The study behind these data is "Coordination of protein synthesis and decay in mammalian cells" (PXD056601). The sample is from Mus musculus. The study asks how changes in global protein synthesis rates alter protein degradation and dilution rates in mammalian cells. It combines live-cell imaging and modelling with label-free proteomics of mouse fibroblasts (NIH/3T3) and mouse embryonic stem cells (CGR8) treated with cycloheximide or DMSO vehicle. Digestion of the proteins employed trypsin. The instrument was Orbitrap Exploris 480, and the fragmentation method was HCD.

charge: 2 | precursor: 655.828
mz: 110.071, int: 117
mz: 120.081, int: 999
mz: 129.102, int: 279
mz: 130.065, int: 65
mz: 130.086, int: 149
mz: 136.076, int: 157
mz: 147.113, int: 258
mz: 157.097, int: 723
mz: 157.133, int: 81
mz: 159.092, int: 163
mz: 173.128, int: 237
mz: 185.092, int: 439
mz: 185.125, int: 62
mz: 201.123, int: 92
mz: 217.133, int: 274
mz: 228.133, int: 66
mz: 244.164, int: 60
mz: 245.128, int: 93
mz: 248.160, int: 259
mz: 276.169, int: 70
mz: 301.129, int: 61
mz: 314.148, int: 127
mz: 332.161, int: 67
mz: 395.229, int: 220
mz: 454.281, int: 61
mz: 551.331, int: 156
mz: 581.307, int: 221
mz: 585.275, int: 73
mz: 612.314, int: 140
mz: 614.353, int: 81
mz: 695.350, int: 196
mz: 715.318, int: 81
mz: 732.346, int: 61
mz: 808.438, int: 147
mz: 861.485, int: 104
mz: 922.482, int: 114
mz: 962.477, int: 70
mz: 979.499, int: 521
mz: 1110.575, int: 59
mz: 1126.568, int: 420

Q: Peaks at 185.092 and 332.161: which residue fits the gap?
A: The match is phenylalanine (F): gap 147.069, residue mass 147.068.

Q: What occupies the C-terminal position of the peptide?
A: It is lysine (K).

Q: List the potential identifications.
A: SPFGNLNWFTK
Probability: 99%

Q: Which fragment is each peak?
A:
147.113 → y1+
248.160 → y2+
395.229 → y3+
581.307 → y4+
695.350 → y5+
808.438 → y6+
922.482 → y7+
979.499 → y8+
1126.568 → y9+
612.314 → y10++
185.092 → b2+
332.161 → b3+
129.102 → y1-H2O+
130.086 → y1-NH3+
962.477 → y8-NH3+
314.148 → b3-H2O+
157.097 → a2+
217.133 → internal PF-CO
228.133 → internal NL
245.128 → internal PF
301.129 → internal NW
120.081 → imm. F
159.092 → imm. W

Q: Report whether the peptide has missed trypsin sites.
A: Zero missed sites.

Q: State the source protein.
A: Anoctamin-6 (Ano6, Q6P9J9), residues 157 to 167.

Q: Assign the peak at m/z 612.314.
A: The ion y10++ gives the peak at m/z 612.314; it corresponds to the last 10 residues (PFGNLNWFTK), charge 2+.

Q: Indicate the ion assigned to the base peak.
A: It is imm. F at m/z 120.081: the immonium ion of phenylalanine.